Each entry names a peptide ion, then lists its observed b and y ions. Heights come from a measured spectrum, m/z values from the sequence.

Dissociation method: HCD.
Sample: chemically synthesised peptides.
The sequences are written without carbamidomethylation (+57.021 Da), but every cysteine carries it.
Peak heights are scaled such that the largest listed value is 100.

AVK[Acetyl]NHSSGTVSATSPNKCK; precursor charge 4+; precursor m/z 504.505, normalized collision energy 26
-----
171.113;13 b2,
296.664;2 b5^2,
323.671;3 y5^2,
340.180;2 b6^2,
341.218;2 b3,
367.187;3 y6^2,
453.229;2 y8^2,
496.745;9 y9^2,
520.919;2 y15^3,
558.934;8 y16^3,
615.635;100 y17^3,
625.314;5 y12^2,
646.334;9 y5,
648.658;13 y18^3,
668.830;6 y13^2,
712.346;2 y14^2,
733.366;5 y6,
834.414;5 y7,
992.483;2 y9
-----

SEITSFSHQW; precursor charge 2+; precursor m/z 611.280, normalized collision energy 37
-----
205.097;7 y1,
217.082;100 b2,
330.166;6 b3,
333.156;10 y2,
431.214;9 b4,
470.215;24 y3,
518.246;2 b5,
557.247;12 y4,
704.315;7 y5,
791.347;14 y6,
892.395;20 y7,
1005.479;5 y8
-----

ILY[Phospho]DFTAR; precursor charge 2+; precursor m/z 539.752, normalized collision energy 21
-----
175.119;3 y1,
227.175;41 b2,
246.156;4 y2,
347.204;5 y3,
470.205;9 b3,
483.210;50 y7^2,
494.272;6 y4,
585.232;5 b4,
609.299;11 y5,
732.300;2 b5,
852.329;100 y6,
965.413;20 y7
-----

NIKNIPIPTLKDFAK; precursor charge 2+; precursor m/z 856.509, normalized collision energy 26
-----
147.113;8 y1,
218.150;4 y2,
228.134;13 b2,
356.229;13 b3,
365.218;8 y3,
470.272;18 b4,
480.245;4 y4,
583.356;59 b5,
721.424;23 y6,
742.945;39 y13^2,
783.456;9 b14^2,
793.493;9 b7,
919.525;25 y8,
1129.662;100 y10,
1242.746;12 y11,
1356.789;19 y12
-----

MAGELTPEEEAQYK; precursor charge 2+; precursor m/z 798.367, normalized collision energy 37
-----
147.113;11 y1,
203.085;40 b2,
260.106;41 b3,
310.176;23 y2,
389.149;18 b4,
438.235;14 y3,
497.230;11 y8^2,
502.233;7 b5,
509.272;31 y4,
638.314;20 y5,
767.357;20 y6,
896.400;9 y7,
993.452;100 y8,
1094.500;24 y9,
1207.584;6 y10
-----

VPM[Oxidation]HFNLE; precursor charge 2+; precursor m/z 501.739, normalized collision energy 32
-----
148.060;86 y1,
197.128;7 b2,
261.145;65 y2,
314.649;6 b5^2,
371.671;67 b6^2,
375.187;8 y3,
452.205;38 y7^2,
481.223;23 b4,
628.291;13 b5,
659.315;25 y5,
742.334;100 b6,
806.350;13 y6,
855.418;10 b7,
903.403;49 y7
-----

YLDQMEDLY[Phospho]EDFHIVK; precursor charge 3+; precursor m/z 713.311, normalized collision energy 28
-----
147.113;33 y1,
246.181;25 y2,
277.155;41 b2,
359.265;8 y3,
392.182;22 b3,
496.324;9 y4,
520.240;9 b4,
565.750;6 y8^2,
622.292;19 y9^2,
643.393;21 y5,
651.281;6 b5,
679.805;22 y10^2,
744.326;20 y11^2,
758.420;10 y6,
809.847;45 y12^2,
887.462;39 y7,
895.350;8 b7,
931.389;100 y14^2,
987.931;38 y15^2,
1130.492;64 y8,
1243.576;21 y9,
1358.603;46 y10,
1487.645;20 y11,
1618.686;10 y12
-----

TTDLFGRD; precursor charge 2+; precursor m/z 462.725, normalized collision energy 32
-----
203.103;19 b2,
290.146;2 y2,
318.130;15 b3,
347.167;23 y3,
431.214;1 b4,
494.236;58 y4,
607.320;64 y5,
722.347;100 y6,
823.394;16 y7
-----

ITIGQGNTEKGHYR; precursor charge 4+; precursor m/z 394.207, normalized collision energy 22
-----
215.139;18 b2,
330.682;1 y5^2,
338.182;1 y2,
354.509;1 y9^3,
395.204;2 y6^2,
397.195;2 y10^3,
416.202;9 y11^3,
445.728;6 y7^2,
453.897;28 y12^3,
487.580;9 y13^3,
502.749;3 y8^2,
531.260;20 y9^2,
532.263;5 y4,
595.289;9 y10^2,
623.800;100 y11^2,
660.358;1 y5,
680.342;2 y12^2
-----

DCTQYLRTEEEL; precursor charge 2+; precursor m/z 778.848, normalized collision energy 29
-----
132.102;36 y1,
261.145;12 y2,
276.065;100 b2,
377.113;23 b3,
390.187;7 y3,
469.213;3 b7^2,
505.171;20 b4,
519.737;2 b8^2,
584.259;7 b9^2,
620.277;4 y5,
648.780;8 b10^2,
668.234;26 b5,
713.301;4 b11^2,
776.378;74 y6,
781.319;6 b6,
889.463;63 y7,
937.420;31 b7,
1038.467;9 b8,
1052.526;86 y8,
1167.510;30 b9,
1180.584;41 y9,
1281.632;43 y10,
1296.552;32 b10,
1425.595;7 b11
-----

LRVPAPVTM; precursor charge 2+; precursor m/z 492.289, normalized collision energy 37
-----
150.058;43 y1,
233.660;2 b4^2,
251.106;46 y2,
269.179;2 b5^2,
270.192;9 b2,
317.705;13 b6^2,
367.240;1 b7^2,
369.261;10 b3,
417.763;2 b8^2,
447.227;2 y4,
466.314;3 b4,
537.351;100 b5,
634.404;6 b6,
733.472;37 b7,
834.520;5 b8
-----

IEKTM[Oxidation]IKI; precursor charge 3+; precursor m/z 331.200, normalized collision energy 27
-----
132.102;39 y1,
243.134;5 b2,
260.197;50 y2,
371.229;3 b3,
373.281;18 y3,
375.233;24 y6^2,
430.749;100 b7^2,
439.754;36 y7^2,
520.316;13 y4,
619.312;11 b5,
621.364;64 y5,
749.459;3 y6
-----